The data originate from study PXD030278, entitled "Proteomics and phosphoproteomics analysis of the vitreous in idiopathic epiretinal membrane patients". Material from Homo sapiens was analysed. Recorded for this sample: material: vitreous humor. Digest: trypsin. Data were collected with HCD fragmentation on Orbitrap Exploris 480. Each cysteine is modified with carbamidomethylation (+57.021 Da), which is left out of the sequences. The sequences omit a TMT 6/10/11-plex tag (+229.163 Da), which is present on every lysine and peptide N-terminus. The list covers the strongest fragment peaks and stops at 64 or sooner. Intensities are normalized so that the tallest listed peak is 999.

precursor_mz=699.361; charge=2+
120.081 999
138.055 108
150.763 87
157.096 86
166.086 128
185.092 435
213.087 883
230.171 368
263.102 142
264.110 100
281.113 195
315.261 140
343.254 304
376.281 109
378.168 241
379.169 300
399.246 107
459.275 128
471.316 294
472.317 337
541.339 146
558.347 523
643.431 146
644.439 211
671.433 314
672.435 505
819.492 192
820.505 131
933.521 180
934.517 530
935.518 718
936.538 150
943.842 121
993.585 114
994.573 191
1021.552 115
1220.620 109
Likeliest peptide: LQSLFDSPDF, very high, 99%
Mods: only the fixed ones | Matched intensity: 40% | Bond coverage: 8 of 9 | Protein match: Pigment epithelium-derived factor (SERPINF1, P36955) | Location: 334-343 | Neutral mass: 1396.707 Da | Termini: one end was not made by the enzyme | Order not shown by the fragments: F5-D6
Fragment annotation: [(120.081, "Imm-F"), (166.086, "y1"), (230.171, "whole tag"), (263.102, "y2-H2O"), (281.113, "y2"), (315.261, "a1"), (343.254, "b1"), (378.168, "y3"), (471.316, "b2"), (558.347, "b3"), (643.431, "a4"), (671.433, "b4"), (933.521, "b6")]